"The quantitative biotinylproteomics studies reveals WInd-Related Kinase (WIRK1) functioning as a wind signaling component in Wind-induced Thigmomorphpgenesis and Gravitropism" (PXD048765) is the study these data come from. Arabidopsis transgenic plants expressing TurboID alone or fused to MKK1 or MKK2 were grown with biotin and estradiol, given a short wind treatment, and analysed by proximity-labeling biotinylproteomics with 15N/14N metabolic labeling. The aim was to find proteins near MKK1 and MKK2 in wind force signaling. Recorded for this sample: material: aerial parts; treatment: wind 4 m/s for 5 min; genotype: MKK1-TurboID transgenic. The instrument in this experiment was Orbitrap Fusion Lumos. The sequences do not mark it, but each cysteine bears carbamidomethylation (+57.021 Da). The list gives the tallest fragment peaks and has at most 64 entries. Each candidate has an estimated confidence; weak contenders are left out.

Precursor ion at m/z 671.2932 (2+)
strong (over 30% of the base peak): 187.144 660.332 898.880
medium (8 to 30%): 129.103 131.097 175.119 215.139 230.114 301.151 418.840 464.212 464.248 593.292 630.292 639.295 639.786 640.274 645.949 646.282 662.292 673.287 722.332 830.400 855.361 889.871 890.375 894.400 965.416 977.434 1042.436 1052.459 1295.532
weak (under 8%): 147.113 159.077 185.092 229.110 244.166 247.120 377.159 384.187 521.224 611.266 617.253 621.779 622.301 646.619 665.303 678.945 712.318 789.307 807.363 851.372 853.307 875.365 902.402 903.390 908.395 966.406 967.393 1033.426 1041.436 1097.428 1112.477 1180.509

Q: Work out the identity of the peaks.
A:
660.332  y6
894.400  y8
230.114  b3
464.212  y4
639.786  precursor-CH4SO²⁺+i
639.295  precursor-CH4SO²⁺
965.416  b10
662.292  precursor-H2O²⁺
830.400  y8-CH4SO
175.119  y1
1042.436  y9+i
977.434  y9-CH4SO
301.151  b4
159.077  b2
807.363  y7
1041.436  y9
967.393  b10+2i
966.406  b10+i
1112.477  y10
521.224  y9²⁺
384.187  b5-CH4SO

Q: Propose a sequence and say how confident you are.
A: TGAAM[+15.9949]SM[+15.9949]PVSSDR (prob. 0.99)

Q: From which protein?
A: SNW/SKI-interacting protein (SKIP, O80653), residues 347 to 359.